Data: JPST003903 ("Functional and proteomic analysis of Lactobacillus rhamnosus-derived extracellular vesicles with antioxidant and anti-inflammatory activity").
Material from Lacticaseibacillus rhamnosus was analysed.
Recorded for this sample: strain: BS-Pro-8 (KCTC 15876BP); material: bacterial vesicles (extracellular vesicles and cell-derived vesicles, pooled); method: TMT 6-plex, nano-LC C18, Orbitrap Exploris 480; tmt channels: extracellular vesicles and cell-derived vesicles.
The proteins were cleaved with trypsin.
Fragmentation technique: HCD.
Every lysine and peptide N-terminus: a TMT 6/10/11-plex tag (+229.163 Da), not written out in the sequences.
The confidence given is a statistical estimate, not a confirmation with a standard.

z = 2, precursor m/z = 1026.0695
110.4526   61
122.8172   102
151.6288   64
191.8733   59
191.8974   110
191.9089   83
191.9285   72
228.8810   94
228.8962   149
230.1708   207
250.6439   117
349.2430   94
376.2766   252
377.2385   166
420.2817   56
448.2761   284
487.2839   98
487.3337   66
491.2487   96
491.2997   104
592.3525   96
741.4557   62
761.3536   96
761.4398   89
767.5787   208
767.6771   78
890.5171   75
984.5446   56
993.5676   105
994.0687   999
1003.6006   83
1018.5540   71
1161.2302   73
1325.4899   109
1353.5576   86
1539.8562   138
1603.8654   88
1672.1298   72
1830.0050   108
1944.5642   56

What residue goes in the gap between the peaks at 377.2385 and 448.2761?
Here the gap is 71.0376, a match for alanine (A) with its residue mass of 71.0371.

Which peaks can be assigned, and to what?
376.28 y1 | 491.30 y2 | 592.35 y3 | 890.52 y6 | 1003.60 y7 | 1603.87 y12 | 377.24 b1 | 448.28 b2 | 1539.86 y12-CH4SO | 741.46 b5-CH4SO | 349.24 a1 | 420.28 a2 | 994.07 precursor-CH4SO 2+ | 230.17 tag ion

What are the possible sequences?
FAPM(ox)IQDLAQVTDK
Assignment confidence: very strong, 99%

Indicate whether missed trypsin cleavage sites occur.
None.

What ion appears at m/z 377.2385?
m/z 377.2385 is b1: the first residue (F), charge 1+.

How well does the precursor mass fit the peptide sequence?
The theoretical value, m/z 1026.0660, yields a relative error of +3.4 ppm.

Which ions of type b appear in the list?
b1 and b2.